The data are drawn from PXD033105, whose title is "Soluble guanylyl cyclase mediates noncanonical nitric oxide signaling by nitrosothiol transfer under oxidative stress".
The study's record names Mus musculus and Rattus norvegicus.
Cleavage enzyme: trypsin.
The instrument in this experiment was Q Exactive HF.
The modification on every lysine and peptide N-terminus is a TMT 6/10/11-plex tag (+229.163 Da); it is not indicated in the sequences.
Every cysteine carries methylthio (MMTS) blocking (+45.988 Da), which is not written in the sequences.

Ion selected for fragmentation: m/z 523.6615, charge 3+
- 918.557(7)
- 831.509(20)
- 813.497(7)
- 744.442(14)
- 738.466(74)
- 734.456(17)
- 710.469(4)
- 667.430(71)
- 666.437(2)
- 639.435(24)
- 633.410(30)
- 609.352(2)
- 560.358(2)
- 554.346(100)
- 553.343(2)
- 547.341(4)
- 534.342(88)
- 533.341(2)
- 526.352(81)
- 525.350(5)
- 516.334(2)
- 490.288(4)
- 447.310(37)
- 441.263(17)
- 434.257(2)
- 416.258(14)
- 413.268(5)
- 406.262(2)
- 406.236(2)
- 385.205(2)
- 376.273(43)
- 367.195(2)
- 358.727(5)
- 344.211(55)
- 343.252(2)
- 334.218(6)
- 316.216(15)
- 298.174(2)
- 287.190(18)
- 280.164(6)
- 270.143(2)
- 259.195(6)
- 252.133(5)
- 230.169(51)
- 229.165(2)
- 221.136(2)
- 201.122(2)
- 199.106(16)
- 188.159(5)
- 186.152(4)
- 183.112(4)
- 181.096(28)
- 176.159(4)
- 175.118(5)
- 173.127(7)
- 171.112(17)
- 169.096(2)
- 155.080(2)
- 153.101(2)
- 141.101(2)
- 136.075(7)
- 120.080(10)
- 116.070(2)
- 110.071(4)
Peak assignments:
mz,ion
376.27,y(1) +K
447.31,y(2) +A
534.34,y(3) +S
633.41,y(4) +V
734.46,y(5) +T
831.51,y(6) +P
416.26,y(6)(2+)
287.19,b(1) +G
344.21,b(2) +G
441.26,b(3) +P
554.35,b(4) +L
667.43,b(5) +L
738.47,b(6) +A
516.33,y(3)-H2O
358.73,y(5)-H2O(2+)
813.50,y(6)-H2O
918.56,b(8)-H2O
259.20,a(1)
316.22,a(2)
413.27,a(3)
526.35,a(4)
639.44,a(5)
710.47,a(6)
141.10,int AP-CO
155.08,int GP
169.10,int AP
171.11,int PT-CO
173.13,int TV-CO
181.10,int PT-H2O
183.11,int TV-H2O
199.11,int PT
201.12,int TV
252.13,int APT-H2O
270.14,int APT
280.16,int PTV-H2O
298.17,int PTV
385.21,int PTVS
230.17,tag ion
Best hit: GGPLLAPTVSAK
Posterior probability: 99%
Modified residues: only the fixed ones; Elemental formula: C66[13C]8H127N15[15N]2O19; Mass error: -4.9 ppm; Protein match: Probable ATP-dependent RNA helicase DDX46 (Ddx46, Q62780); Protein positions: 884-895; Organism: Rattus norvegicus; Precursor neutral mass: 1567.963 Da